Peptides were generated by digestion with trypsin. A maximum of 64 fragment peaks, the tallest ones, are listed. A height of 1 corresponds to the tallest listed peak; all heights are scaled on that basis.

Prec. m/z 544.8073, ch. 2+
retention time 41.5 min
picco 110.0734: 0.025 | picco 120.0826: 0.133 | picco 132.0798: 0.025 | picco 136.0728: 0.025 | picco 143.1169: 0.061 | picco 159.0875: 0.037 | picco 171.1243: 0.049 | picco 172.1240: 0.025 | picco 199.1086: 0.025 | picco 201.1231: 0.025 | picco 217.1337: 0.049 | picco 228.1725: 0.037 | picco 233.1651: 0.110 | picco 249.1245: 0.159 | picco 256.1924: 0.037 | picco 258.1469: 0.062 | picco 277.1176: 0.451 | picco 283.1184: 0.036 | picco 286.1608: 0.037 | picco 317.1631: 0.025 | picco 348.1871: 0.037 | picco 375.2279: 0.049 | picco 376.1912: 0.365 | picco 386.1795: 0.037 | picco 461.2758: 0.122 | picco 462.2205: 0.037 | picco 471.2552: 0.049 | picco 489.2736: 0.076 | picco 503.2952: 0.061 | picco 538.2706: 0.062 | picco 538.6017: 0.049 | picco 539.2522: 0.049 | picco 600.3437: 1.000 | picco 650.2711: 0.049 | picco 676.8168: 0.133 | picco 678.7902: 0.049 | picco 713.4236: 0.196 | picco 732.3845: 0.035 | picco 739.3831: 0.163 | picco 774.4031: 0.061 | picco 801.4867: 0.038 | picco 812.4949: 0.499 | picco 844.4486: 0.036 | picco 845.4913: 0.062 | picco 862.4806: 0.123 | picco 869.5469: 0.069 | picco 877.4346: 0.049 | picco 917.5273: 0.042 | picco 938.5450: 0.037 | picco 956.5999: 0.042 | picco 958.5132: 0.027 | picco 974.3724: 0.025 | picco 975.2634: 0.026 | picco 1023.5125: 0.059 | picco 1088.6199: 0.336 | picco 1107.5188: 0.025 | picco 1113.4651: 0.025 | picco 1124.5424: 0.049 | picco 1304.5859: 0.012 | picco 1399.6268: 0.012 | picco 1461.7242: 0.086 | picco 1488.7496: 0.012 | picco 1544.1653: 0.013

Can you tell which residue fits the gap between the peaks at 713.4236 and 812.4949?
The spacing of 99.0713 matches valine (V), whose residue mass is 99.0684.

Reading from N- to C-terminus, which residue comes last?
Arginine, symbol R.

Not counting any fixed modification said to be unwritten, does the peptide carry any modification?
The answer is no.

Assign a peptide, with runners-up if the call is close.
* FEVIPQSIR, probability 99%

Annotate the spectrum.
mz,ion
375.2279,y3
503.2952,y4
600.3437,y5
713.4236,y6
812.4949,y7
277.1176,b2
376.1912,b3
489.2736,b4
471.2552,b4-H2O
249.1245,a2
348.1871,a3
461.2758,a4
1088.6199,prec
201.1231,internal SI
120.0826,immonium F

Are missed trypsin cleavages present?
None were missed.

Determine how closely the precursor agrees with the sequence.
The error is -2.3 ppm relative to the theoretical m/z of 544.8086.

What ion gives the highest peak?
What appears at m/z 600.3437 is y5, namely the last 5 residues (PQSIR), charge 1+.

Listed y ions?
y3, y4, y5, y6 and y7.